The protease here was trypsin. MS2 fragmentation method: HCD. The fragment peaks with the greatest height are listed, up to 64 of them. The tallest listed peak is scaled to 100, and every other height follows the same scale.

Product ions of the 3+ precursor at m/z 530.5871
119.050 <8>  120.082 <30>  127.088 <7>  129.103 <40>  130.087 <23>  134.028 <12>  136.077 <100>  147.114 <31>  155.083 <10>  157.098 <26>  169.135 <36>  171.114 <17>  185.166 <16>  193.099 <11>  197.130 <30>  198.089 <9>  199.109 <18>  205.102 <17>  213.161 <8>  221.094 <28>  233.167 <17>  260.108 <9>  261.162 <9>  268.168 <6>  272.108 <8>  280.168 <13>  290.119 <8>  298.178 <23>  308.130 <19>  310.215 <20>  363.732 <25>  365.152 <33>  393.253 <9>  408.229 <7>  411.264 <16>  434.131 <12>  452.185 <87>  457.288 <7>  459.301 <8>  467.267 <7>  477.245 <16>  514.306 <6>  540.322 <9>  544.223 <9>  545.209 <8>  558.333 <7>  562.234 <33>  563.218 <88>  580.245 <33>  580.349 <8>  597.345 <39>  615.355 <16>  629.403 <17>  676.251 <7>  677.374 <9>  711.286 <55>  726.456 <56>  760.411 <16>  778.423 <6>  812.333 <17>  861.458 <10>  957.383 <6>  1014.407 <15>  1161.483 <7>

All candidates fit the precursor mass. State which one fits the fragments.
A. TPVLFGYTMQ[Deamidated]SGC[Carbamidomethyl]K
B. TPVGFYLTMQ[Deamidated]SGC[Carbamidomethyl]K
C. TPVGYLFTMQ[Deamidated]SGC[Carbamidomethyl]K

Answer A: TPVLFGYTMQ[Deamidated]SGC[Carbamidomethyl]K. A count of matched b and y ions gives 10 for A, 7 for B and 7 for C.

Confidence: confident
Fragment annotation: [(120.082, "Imm-F"), (129.103, "y1-H2O"), (130.087, "y1-NH3"), (136.077, "Imm-Y"), (147.114, "y1"), (169.135, "internal PV-CO"), (171.114, "a2"), (185.166, "internal VL-CO"), (193.099, "internal GY-CO"), (197.130, "internal PV"), (199.109, "b2"), (213.161, "internal VL"), (221.094, "internal GY"), (233.167, "internal LF-CO"), (261.162, "internal LF"), (280.168, "b3-H2O"), (290.119, "y2-NH3"), (298.178, "b3"), (310.215, "internal PVL"), (393.253, "b4-H2O"), (411.264, "b4"), (514.306, "internal PVLFG"), (540.322, "b5-H2O"), (558.333, "b5"), (562.234, "y5-H2O"), (563.218, "y5-NH3"), (580.245, "y5"), (597.345, "b6-H2O"), (615.355, "b6"), (677.374, "internal PVLFGY"), (711.286, "y6"), (760.411, "b7-H2O"), (778.423, "b7"), (812.333, "y7"), (861.458, "b8-H2O"), (957.383, "y8-H2O"), (1014.407, "y9-H2O"), (1161.483, "y10-H2O")]